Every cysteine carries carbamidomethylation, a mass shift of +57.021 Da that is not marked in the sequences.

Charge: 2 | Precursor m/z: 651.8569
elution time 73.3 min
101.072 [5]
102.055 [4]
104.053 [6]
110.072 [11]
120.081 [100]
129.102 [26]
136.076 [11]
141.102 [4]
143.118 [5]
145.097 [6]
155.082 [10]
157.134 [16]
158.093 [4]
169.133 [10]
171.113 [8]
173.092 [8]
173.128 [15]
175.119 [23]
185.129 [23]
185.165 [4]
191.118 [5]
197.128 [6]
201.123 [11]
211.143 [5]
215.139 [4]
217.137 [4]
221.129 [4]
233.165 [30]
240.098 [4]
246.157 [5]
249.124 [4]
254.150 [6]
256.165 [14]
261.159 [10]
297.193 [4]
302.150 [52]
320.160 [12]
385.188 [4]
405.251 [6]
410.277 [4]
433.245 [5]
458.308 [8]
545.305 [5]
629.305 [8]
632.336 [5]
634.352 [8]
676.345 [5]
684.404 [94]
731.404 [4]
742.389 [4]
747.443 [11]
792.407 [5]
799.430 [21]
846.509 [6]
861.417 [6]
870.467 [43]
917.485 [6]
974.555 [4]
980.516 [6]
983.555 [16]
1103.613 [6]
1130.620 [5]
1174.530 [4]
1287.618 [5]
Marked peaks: {"175.12": "y1+ +R", "458.31": "y4+ +GII", "684.40": "y6+ +PE", "799.43": "y7+ +D", "870.47": "y8+ +A", "983.56": "y9+ +I", "1130.62": "y10+ +F", "173.09": "b2+ +AT", "320.16": "b3+ +F", "433.25": "b4+ +I", "158.09": "y1-NH3+", "155.08": "b2-H2O+", "302.15": "b3-H2O+", "145.10": "a2+", "405.25": "a4+", "143.12": "internal GI-CO", "157.13": "internal IA-CO", "171.11": "internal GI", "185.13": "internal IA", "221.13": "internal TF-CO", "233.17": "internal FI-CO", "249.12": "internal TF", "261.16": "internal FI", "102.06": "imm E", "120.08": "imm F"}
Possible identities:
1. ATFIADPEGIIR - 0.99
Molecular formula: C59H95N15O18
Error: +1.0 ppm
Cleavages seen: 7 of 11
Protein match: Alkyl hydroperoxide reductase C (ahpC, Q1DC07)
Organism: Myxococcus xanthus
Neutral mass: 1301.699 Da
Order not shown by the fragments: A1-T2, P7-E8, G9-I11

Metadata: This sample is of Myxococcus xanthus DK 1622 origin. Recorded for this sample: strain: DK1622 derivative. Protease used: trypsin. Spectra from Q Exactive.